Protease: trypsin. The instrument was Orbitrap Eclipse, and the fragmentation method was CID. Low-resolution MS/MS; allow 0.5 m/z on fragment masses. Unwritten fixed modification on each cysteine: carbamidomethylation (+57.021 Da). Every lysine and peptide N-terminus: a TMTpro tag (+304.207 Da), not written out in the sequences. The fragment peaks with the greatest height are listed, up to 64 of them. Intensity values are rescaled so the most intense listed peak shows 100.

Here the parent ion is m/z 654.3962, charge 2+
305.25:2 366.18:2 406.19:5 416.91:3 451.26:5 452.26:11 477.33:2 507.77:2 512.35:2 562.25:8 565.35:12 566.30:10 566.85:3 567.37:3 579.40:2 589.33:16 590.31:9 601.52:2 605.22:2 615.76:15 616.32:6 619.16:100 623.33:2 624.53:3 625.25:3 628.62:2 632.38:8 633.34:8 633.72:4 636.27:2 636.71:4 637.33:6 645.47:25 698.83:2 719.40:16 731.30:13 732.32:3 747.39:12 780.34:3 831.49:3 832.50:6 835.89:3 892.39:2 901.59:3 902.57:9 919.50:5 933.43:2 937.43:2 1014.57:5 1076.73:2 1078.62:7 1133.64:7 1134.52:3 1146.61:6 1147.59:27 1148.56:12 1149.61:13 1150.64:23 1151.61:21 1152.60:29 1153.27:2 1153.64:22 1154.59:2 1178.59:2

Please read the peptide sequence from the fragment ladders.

The uncharged mass of the precursor at m/z 654.3962 (2+) is 1306.778 Da.

The y series is read from the C-terminus and starts from water plus a proton (19.018):
y? 589.33: +570.31 = unidentified residues
y? 831.49: +242.16 = possibly E + L/I, or N + Q (order not shown)
y? 902.57: +71.08 = A
Gap between the last y ion and the whole peptide (MH+): 405.22 = T with the terminal +304.21

The b series goes from the N-terminus, and its starting value is a proton (1.007):
b1 406.19: +405.18 = T with the terminal +304.21
b2 477.33: +71.14 = A
b3 590.31: +112.98 = L/I
b4 719.40: +129.09 = E
b5 832.50: +113.10 = L/I
b6 919.50: +87.00 = S
b8 1133.64: +214.14 = possibly D + V, or L/I + T (order not shown)
From: last b ion; to: whole peptide (MH+ - H2O); difference: 156.13 = R

Putting the steps together: TALELS{214.14}R. This is not a full sequence. Read L as L or I.

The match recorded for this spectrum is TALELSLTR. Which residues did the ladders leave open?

214.14 Da is LT, whose residues add up to 214.132.
The peptide's calculated mass is 1306.778 Da.

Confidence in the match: near certain
Interpreted peaks: b1 406.19, y8^2 452.26, b2 477.33, y5 589.33, b3 590.31, precursor-18^2 645.47, b4 719.40, y7 831.49, b5 832.50, b6-18 901.59, y8 902.57, b6 919.50, b7-18 1014.57, b8 1133.64, b8 iso1 1134.52